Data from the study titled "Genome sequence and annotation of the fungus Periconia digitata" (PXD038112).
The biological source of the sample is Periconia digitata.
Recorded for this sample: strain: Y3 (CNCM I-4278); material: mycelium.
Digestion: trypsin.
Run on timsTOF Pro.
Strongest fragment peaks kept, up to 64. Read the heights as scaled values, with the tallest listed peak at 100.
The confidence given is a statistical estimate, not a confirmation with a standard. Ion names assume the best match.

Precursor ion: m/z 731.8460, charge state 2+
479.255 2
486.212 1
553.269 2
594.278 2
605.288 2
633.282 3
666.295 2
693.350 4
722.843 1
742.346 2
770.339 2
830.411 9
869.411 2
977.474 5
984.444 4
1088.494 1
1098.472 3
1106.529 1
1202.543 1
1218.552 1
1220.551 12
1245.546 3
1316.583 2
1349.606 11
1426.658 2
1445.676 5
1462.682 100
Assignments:
479.255 → y4
594.278 → y5
693.350 → y6
830.411 → y7
977.474 → y8
553.269 → y9^2
1220.551 → y10
1349.606 → y11
486.212 → b4
633.282 → b5
770.339 → b6
869.411 → b7
984.444 → b8
1098.472 → b9
1245.546 → b10
1316.583 → b11
1088.494 → y9-NH3
1202.543 → y10-H2O
666.295 → y11-H2O^2
605.288 → a5
742.346 → a6
722.843 → precursor-H2O^2
1462.682 → precursor
Candidate peptides:
  IEDQFHVDNFAK | 99%
Modifications: none | Elemental formula: C66H95N17O21 | Mass error: -7.8 ppm | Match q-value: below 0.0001 | Protein: Non-heme halogenase (PDIGIT_LOCUS13718, A0A9W4UPH7) | Protein positions: 492-503 | Precursor neutral mass: 1461.677 Da | Residues the ladder does not order: none